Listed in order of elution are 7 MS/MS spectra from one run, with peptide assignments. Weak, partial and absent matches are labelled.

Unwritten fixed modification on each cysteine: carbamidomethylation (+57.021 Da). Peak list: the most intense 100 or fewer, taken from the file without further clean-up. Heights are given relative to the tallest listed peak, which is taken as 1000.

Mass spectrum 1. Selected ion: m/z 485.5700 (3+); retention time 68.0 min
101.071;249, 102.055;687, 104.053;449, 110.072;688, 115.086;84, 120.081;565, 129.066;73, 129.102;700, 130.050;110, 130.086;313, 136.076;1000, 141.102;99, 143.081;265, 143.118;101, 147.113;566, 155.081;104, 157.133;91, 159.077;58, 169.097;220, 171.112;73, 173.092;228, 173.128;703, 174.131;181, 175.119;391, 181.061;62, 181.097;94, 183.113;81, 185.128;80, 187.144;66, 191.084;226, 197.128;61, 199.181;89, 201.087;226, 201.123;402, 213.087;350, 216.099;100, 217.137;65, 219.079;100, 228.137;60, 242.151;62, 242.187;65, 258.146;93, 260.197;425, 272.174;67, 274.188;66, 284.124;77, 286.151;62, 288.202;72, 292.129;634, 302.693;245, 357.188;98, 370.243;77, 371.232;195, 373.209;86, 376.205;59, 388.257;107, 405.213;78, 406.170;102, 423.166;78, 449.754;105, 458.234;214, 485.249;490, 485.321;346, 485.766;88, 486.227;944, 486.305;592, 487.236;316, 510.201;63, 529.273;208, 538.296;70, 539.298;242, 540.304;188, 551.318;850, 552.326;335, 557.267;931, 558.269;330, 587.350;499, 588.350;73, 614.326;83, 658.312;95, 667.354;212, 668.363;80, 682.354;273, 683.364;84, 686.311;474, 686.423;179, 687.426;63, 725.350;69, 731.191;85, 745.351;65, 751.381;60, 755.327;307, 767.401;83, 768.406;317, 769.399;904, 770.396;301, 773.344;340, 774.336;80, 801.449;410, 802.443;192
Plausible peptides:
* (ac)-SRAEAESMYQIK (prob. 0.99)
PTMs: acetylation on the N-terminus; Bond coverage: 10 of 11; From protein: Keratin, type II cytoskeletal 8 (KRT8, P05787); Species: Homo sapiens; Order not fixed by the main ion series: E4-A5
Fragment matches:
m/z 101.071: Imm-Q
m/z 102.055: a1
m/z 104.053: Imm-M
m/z 129.102: y1-H2O
m/z 130.050: b1
m/z 130.086: y1-NH3
m/z 136.076: Imm-Y
m/z 147.113: y1
m/z 242.187: y2-H2O
m/z 260.197: y2
m/z 286.151: b2
m/z 357.188: b3
m/z 370.243: y3-H2O
m/z 371.232: y3-NH3
m/z 388.257: y3
m/z 405.213: int. YQI
m/z 423.166: int. MYQ
m/z 510.201: int. SMYQ
m/z 529.273: a5
m/z 551.318: y4
m/z 552.326: y4 isotope
m/z 557.267: b5
m/z 558.269: b5 isotope
m/z 658.312: a6
m/z 682.354: y5
m/z 686.311: b6
m/z 745.351: a7
m/z 751.381: y6-H2O
m/z 755.327: b7-H2O
m/z 769.399: y6
m/z 770.396: y6 isotope
m/z 773.344: b7

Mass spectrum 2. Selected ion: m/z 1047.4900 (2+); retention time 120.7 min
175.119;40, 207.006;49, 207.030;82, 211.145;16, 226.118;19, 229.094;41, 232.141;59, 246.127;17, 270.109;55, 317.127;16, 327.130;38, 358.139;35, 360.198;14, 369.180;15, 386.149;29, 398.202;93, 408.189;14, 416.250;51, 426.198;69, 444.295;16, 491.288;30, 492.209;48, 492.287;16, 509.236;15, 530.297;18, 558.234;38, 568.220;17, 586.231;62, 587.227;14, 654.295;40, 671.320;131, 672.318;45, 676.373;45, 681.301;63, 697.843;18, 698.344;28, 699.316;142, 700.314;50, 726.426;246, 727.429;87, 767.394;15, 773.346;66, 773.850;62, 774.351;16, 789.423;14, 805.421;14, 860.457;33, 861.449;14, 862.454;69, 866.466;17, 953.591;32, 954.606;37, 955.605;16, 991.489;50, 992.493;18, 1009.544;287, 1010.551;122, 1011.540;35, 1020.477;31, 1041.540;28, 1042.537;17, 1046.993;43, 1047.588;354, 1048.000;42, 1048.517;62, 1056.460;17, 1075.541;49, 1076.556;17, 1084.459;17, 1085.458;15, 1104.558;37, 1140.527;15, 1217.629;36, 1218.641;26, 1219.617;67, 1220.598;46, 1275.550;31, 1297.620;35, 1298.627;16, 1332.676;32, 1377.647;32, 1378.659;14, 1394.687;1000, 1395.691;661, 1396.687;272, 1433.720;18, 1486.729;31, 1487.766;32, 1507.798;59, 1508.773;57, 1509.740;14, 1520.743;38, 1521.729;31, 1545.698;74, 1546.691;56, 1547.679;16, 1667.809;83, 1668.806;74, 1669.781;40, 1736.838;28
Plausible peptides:
* GPDGVCIPCQPGEPGQLVGR selected as M+1 (prob. 0.90)
PTMs: only the fixed ones; Bond coverage: 11 of 19; From protein: Long-chain fatty acid transport protein 4 (SLC27A4, Q6P1M0); Species: Homo sapiens; Order not fixed by the main ion series: G1-D3, C9-Q10, P11-E13, P14-Q16, L17-V18
Fragment matches:
m/z 175.119: y1
m/z 211.145: int. IP
m/z 226.118: int. QP
m/z 232.141: y2
m/z 270.109: b3
m/z 317.127: int. GVC
m/z 327.130: b4
m/z 369.180: int. PDGV
m/z 386.149: int. PCQ
m/z 398.202: a5
m/z 408.189: b5-H2O
m/z 426.198: b5
m/z 444.295: y4
m/z 558.234: a6
m/z 568.220: b6-H2O
m/z 586.231: b6
m/z 671.320: a7
m/z 672.318: a7 isotope
m/z 681.301: b7-H2O
m/z 697.843: y13++
m/z 698.344: y13++ isotope
m/z 699.316: b7
m/z 700.314: b7 isotope
m/z 726.426: y7
m/z 727.429: y7 isotope
m/z 1009.544: y10
m/z 1010.551: y10 isotope
m/z 1056.460: a10
m/z 1084.459: b10
m/z 1085.458: b10 isotope
m/z 1297.620: y12
m/z 1298.627: y12 isotope
m/z 1377.647: y13-NH3
m/z 1378.659: y13-NH3 isotope
m/z 1394.687: y13
m/z 1395.691: y13 isotope
m/z 1396.687: y13 2nd isotope
m/z 1667.809: y15
m/z 1668.806: y15 isotope

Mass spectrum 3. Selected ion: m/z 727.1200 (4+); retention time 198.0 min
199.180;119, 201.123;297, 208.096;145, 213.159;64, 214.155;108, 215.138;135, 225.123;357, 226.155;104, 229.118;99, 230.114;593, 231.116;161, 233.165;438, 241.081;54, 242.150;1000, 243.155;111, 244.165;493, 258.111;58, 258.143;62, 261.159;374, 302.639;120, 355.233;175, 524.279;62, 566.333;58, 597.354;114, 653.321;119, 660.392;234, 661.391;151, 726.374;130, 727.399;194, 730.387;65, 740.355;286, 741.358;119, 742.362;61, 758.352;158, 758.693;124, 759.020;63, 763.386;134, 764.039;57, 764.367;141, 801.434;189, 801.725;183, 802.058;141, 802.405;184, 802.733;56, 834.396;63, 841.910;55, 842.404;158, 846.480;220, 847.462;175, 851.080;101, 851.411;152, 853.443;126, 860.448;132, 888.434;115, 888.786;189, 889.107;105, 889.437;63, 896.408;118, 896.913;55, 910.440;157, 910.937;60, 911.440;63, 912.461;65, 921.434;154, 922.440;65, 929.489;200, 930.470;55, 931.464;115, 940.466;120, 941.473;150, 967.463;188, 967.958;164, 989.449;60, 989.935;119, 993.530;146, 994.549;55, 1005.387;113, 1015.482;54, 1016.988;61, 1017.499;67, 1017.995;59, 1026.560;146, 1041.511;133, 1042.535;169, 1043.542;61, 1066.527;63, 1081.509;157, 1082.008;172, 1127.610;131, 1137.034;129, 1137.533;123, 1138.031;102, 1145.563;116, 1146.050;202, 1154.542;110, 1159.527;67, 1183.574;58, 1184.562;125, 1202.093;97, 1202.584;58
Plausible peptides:
* LQLFIQEVNHAVEETSHQALQNMPK selected as M+1 (prob. 0.65)
* LQLFIQ(deam)EVNHAVEETSHQALQNMPK (prob. 0.20)
The extra dalton could be deamidation or an isotope peak.
From protein: Conserved oligomeric Golgi complex subunit 7 (COG7, P83436); Species: Homo sapiens
Fragment matches, assuming the first:
m/z 214.155: a2
m/z 225.123: b2-NH3
m/z 226.155: y2-H2O
m/z 242.150: b2
m/z 243.155: b2 isotope
m/z 244.165: y2
m/z 355.233: b3
m/z 730.387: y6
m/z 763.386: b20+++
m/z 764.039: y20+++
m/z 764.367: y20+++ isotope
m/z 801.434: y7
m/z 801.725: y21+++
m/z 802.058: y21+++ isotope
m/z 841.910: y15++
m/z 888.434: y23+++
m/z 910.440: y16++
m/z 910.937: y16++ isotope
m/z 911.440: y16++ 2nd isotope
m/z 912.461: y8-NH3
m/z 929.489: y8
m/z 967.463: y17++
m/z 967.958: y17++ isotope
m/z 1016.988: y18++
m/z 1017.499: y18++ isotope
m/z 1017.995: y18++ 2nd isotope
m/z 1066.527: y9
m/z 1081.509: y19++
m/z 1082.008: y19++ isotope
m/z 1137.034: y20-NH3++
m/z 1137.533: y20-NH3++ isotope
m/z 1138.031: y20-NH3++ 2nd isotope
m/z 1145.563: y20++
m/z 1202.093: y21++

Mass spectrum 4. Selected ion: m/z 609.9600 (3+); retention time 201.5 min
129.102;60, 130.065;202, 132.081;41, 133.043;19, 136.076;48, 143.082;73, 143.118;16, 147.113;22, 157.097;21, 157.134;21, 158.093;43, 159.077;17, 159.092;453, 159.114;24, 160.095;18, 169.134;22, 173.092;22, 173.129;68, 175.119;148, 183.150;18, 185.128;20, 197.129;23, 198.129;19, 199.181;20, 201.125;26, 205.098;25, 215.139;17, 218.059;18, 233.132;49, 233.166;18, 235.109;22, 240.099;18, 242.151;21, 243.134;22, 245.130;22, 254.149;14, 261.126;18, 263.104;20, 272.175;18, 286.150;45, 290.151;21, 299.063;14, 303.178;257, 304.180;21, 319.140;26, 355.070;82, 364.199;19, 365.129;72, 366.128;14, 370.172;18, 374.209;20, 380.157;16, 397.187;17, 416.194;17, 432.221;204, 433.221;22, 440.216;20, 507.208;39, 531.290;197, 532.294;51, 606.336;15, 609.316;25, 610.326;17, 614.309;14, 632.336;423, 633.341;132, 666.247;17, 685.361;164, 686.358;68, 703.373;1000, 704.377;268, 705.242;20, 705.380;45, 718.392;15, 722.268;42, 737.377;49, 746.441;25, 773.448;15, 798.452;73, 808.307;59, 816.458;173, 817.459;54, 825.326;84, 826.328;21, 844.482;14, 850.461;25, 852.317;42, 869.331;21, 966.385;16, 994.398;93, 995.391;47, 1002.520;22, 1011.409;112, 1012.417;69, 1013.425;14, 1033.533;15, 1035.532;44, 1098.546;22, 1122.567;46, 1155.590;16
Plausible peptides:
* AAFGCFGNWLATVEQR selected as M+1 (prob. 0.90)
PTMs: only the fixed ones; Bond coverage: 11 of 15; From protein: WD repeat-containing protein 75 (WDR75, Q8IWA0); Species: Homo sapiens; Order not fixed by the main ion series: G4-C5, F6-N8
Fragment matches:
m/z 133.043: Imm-C(cam)
m/z 143.082: b2
m/z 157.134: int. LA-CO
m/z 158.093: y1-NH3
m/z 159.092: Imm-W
m/z 160.095: Imm-W isotope
m/z 173.092: int. AT
m/z 173.129: int. TV-CO
m/z 175.119: y1
m/z 185.128: int. LA
m/z 201.125: int. TV
m/z 205.098: int. FG
m/z 218.059: int. GC
m/z 286.150: y2-NH3
m/z 290.151: b3
m/z 303.178: y2
m/z 304.180: y2 isotope
m/z 319.140: int. FGN
m/z 365.129: int. FGC
m/z 366.128: int. FGC isotope
m/z 432.221: y3
m/z 433.221: y3 isotope
m/z 507.208: b5
m/z 531.290: y4
m/z 532.294: y4 isotope
m/z 632.336: y5
m/z 633.341: y5 isotope
m/z 685.361: y6-H2O
m/z 686.358: y6-H2O isotope
m/z 703.373: y6
m/z 704.377: y6 isotope
m/z 705.380: y6 2nd isotope
m/z 798.452: y7-H2O
m/z 808.307: b8-NH3
m/z 816.458: y7
m/z 817.459: y7 isotope
m/z 825.326: b8
m/z 826.328: b8 isotope
m/z 994.398: b9-NH3
m/z 1011.409: b9
m/z 1012.417: b9 isotope
m/z 1013.425: b9 2nd isotope
m/z 1155.590: y10-H2O

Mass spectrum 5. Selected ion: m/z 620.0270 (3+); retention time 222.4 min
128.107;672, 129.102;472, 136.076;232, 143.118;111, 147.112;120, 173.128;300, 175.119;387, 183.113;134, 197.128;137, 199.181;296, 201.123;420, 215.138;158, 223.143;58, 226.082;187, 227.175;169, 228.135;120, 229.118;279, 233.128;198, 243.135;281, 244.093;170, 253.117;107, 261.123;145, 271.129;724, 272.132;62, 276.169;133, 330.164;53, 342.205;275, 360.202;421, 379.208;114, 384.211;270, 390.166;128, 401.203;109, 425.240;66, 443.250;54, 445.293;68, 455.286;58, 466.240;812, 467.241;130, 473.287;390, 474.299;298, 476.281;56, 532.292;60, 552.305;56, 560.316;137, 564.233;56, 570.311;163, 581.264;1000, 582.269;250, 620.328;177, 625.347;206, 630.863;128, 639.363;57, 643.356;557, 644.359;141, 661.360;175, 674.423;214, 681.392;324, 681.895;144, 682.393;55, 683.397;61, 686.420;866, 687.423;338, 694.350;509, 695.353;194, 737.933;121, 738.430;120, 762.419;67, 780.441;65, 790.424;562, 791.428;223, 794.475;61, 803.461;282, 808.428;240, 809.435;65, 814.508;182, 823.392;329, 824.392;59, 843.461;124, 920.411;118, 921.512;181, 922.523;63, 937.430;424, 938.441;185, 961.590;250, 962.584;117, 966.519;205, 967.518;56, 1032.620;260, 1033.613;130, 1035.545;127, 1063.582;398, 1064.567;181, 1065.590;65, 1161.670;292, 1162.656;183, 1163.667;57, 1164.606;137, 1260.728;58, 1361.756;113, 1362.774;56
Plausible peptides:
* (ac)-LDLITVEAFKPILSTR (prob. 0.99)
PTMs: acetylation on the N-terminus; Bond coverage: 12 of 15; From protein: Proteasome assembly chaperone 1 (PSMG1, O95456); Species: Homo sapiens; Order not fixed by the main ion series: L1-D2, P11-I12, L13-S14
Fragment matches:
m/z 128.107: a1
m/z 175.119: y1
m/z 243.135: a2
m/z 253.117: b2-H2O
m/z 271.129: b2
m/z 272.132: b2 isotope
m/z 276.169: y2
m/z 330.164: int. TVE
m/z 384.211: b3
m/z 401.203: int. TVEA
m/z 443.250: int. DLIT
m/z 476.281: y4
m/z 630.863: y11++
m/z 681.392: y12++
m/z 681.895: y12++ isotope
m/z 682.393: y12++ 2nd isotope
m/z 686.420: y6
m/z 687.423: y6 isotope
m/z 737.933: y13++
m/z 738.430: y13++ isotope
m/z 794.475: y14++
m/z 814.508: y7
m/z 961.590: y8
m/z 1032.620: y9
m/z 1161.670: y10
m/z 1260.728: y11
m/z 1361.756: y12

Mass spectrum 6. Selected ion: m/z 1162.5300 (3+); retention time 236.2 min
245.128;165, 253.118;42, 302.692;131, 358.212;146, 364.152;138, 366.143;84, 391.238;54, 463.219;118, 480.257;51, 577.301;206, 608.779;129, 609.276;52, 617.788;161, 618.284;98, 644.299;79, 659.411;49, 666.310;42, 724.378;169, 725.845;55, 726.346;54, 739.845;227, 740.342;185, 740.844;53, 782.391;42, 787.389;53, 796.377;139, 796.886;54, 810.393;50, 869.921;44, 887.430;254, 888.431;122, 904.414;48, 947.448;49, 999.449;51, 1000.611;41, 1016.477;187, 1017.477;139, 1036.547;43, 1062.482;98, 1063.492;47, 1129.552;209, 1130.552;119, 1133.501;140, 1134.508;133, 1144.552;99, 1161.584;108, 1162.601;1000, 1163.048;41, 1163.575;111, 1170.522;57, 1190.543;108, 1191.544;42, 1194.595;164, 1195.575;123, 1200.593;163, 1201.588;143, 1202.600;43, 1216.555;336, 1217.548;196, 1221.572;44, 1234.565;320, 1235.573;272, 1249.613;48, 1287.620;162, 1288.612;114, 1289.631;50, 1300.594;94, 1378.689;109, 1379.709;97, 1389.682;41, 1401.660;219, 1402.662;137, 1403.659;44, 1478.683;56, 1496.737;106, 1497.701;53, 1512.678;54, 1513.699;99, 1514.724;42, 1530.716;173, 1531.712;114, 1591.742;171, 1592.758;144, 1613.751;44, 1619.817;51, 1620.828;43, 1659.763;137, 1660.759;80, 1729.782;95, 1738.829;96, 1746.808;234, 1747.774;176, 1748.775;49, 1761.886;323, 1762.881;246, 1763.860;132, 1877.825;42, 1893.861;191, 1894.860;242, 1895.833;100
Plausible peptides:
* SAALHGLCHDATPFIFSEENSALEYFGEMLK selected as M+1 (prob. 0.85)
PTMs: only the fixed ones; Bond coverage: 21 of 30; From protein: DNA-directed RNA polymerase I subunit RPA2 (POLR1B, Q9H9Y6); Species: Homo sapiens; Order not fixed by the main ion series: S1-H5, G6-C8, G27-E28, M29-K31
Fragment matches:
m/z 245.128: int. PF
m/z 358.212: int. PFI
m/z 364.152: int. FSE
m/z 391.238: y3
m/z 480.257: b5
m/z 577.301: y5
m/z 608.779: b12-H2O++
m/z 609.276: b12-H2O++ isotope
m/z 617.788: b12++
m/z 618.284: b12++ isotope
m/z 666.310: b13++
m/z 724.378: y6
m/z 739.845: b14++
m/z 740.342: b14++ isotope
m/z 740.844: b14++ 2nd isotope
m/z 787.389: b15-H2O++
m/z 796.377: b15++
m/z 796.886: b15++ isotope
m/z 810.393: b8
m/z 869.921: b16++
m/z 887.430: y7
m/z 888.431: y7 isotope
m/z 904.414: b17-H2O++
m/z 947.448: b9
m/z 999.449: y8-NH3
m/z 1016.477: y8
m/z 1017.477: y8 isotope
m/z 1062.482: b10
m/z 1063.492: b10 isotope
m/z 1129.552: y9
m/z 1130.552: y9 isotope
m/z 1133.501: b11
m/z 1134.508: b11 isotope
m/z 1200.593: y10
m/z 1201.588: y10 isotope
m/z 1202.600: y10 2nd isotope
m/z 1216.555: b12-H2O
m/z 1217.548: b12-H2O isotope
m/z 1234.565: b12
m/z 1235.573: b12 isotope
m/z 1287.620: y11
m/z 1288.612: y11 isotope
m/z 1401.660: y12
m/z 1402.662: y12 isotope
m/z 1403.659: y12 2nd isotope
m/z 1478.683: b14
m/z 1512.678: y13-H2O
m/z 1513.699: y13-NH3
m/z 1530.716: y13
m/z 1531.712: y13 isotope
m/z 1591.742: b15
m/z 1592.758: b15 isotope
m/z 1659.763: y14
m/z 1660.759: y14 isotope
m/z 1729.782: y15-NH3
m/z 1738.829: b16
m/z 1746.808: y15
m/z 1893.861: y16
m/z 1894.860: y16 isotope

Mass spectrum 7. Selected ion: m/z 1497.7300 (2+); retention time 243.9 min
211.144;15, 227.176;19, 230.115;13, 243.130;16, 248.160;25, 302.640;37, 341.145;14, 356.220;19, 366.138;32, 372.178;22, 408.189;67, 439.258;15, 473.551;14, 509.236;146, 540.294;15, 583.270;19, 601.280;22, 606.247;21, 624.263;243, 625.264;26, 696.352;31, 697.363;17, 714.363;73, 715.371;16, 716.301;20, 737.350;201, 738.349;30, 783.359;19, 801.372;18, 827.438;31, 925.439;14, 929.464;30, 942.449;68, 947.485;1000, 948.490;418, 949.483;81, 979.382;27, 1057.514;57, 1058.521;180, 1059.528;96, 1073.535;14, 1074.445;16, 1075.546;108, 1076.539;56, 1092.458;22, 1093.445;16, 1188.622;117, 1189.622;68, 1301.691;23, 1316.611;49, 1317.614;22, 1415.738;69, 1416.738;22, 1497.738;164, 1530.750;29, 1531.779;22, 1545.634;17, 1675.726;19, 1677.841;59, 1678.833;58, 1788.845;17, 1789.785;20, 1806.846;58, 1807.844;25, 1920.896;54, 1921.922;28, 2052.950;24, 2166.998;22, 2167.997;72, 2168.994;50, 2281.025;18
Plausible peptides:
* LLEETQLDMNEFDNLLQPIIDTCTK selected as M+1 (prob. 0.75)
* LLEETQLDMN(deam)EFDNLLQPIIDTCTK (prob. 0.15)
The extra dalton could be deamidation or an isotope peak.
From protein: Calcium homeostasis endoplasmic reticulum protein (CHERP, Q8IWX8); Species: Homo sapiens
Fragment matches, assuming the first:
m/z 211.144: int. PI
m/z 227.176: b2
m/z 230.115: int. TQ
m/z 248.160: y2
m/z 356.220: b3
m/z 372.178: int. LEE
m/z 408.189: y3
m/z 509.236: y4
m/z 606.247: y5-H2O
m/z 624.263: y5
m/z 625.264: y5 isotope
m/z 696.352: b6-H2O
m/z 714.363: b6
m/z 715.371: b6 isotope
m/z 737.350: y6
m/z 738.349: y6 isotope
m/z 827.438: b7
m/z 925.439: b8-NH3
m/z 929.464: y8-H2O
m/z 947.485: y8
m/z 948.490: y8 isotope
m/z 1057.514: y9-H2O
m/z 1058.521: y9-NH3
m/z 1059.528: y9-NH3 isotope
m/z 1073.535: b9
m/z 1075.546: y9
m/z 1188.622: y10
m/z 1189.622: y10 isotope
m/z 1301.691: y11
m/z 1316.611: b11
m/z 1317.614: b11 isotope
m/z 1415.738: y12
m/z 1416.738: y12 isotope
m/z 1530.750: y13
m/z 1675.726: b14-NH3
m/z 1677.841: y14
m/z 1678.833: y14 isotope
m/z 1788.845: y15-H2O
m/z 1920.896: y16
m/z 2166.998: y18
m/z 2167.997: y18 isotope
m/z 2168.994: y18 2nd isotope

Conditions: The biological material was derived from Homo sapiens. Recorded for this sample: strain: OVISE; material: cultured cells; genotype: ARID1A mutant with tet-inducible wild-type ARID1A; treatment: vehicle (DMSO); time: 96 h; medium: RPMI 1640 with 10% fetal calf serum. The digestion used trypsin. Peptides were fragmented with HCD.